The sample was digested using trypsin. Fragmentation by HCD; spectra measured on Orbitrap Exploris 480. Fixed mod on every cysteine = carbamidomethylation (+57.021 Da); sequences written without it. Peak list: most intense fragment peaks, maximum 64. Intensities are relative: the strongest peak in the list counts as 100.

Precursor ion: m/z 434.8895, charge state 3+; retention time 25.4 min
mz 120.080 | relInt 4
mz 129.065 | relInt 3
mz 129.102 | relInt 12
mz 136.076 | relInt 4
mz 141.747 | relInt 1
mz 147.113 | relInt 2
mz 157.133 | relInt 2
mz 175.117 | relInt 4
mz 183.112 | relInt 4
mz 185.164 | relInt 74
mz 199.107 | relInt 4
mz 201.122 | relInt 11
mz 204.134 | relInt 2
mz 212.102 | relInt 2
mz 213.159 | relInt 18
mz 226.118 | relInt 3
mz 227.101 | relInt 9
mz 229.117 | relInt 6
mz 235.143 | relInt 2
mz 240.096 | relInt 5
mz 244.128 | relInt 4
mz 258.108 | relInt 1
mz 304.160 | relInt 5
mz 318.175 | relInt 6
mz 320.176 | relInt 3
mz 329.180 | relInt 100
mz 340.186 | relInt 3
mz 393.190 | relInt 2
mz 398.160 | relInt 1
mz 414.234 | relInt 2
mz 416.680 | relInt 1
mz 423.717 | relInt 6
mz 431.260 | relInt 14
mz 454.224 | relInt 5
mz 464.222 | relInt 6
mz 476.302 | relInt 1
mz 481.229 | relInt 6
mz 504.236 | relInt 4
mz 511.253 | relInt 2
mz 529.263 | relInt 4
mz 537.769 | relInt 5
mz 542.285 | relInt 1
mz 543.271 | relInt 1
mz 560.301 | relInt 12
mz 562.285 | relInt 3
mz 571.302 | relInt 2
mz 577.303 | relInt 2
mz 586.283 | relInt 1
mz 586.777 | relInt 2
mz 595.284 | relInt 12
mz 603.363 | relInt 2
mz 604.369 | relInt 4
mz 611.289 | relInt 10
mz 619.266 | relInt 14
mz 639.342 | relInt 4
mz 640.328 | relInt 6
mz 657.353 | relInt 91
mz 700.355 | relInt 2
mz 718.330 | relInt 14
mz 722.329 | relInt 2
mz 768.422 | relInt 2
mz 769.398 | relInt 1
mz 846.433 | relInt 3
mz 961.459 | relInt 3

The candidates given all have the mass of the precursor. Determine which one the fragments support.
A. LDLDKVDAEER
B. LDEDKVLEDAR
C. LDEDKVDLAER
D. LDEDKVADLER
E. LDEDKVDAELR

Option A, LDLDKVDAEER. Matched ions (b and y): 12 for A, 6 for B, 6 for C, 6 for D and 5 for E.

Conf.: near certain, 99%
Labelled peaks:
| m/z | ion |
|---|---|
| 718.330 | y6 |
| 619.266 | y5 |
| 595.284 | y10++ |
| 201.122 | a2 |
| 481.229 | y8++ |
| 229.117 | b2 |
| 423.717 | y7++ |
| 537.769 | y9++ |
| 304.160 | y2 |
| 504.236 | y4 |
| 175.117 | y1 |
| 529.263 | y9-NH3++ |
| 961.459 | y8 |
| 846.433 | y7 |
| 586.777 | y10-NH3++ |
| 586.283 | y10-H2O++ |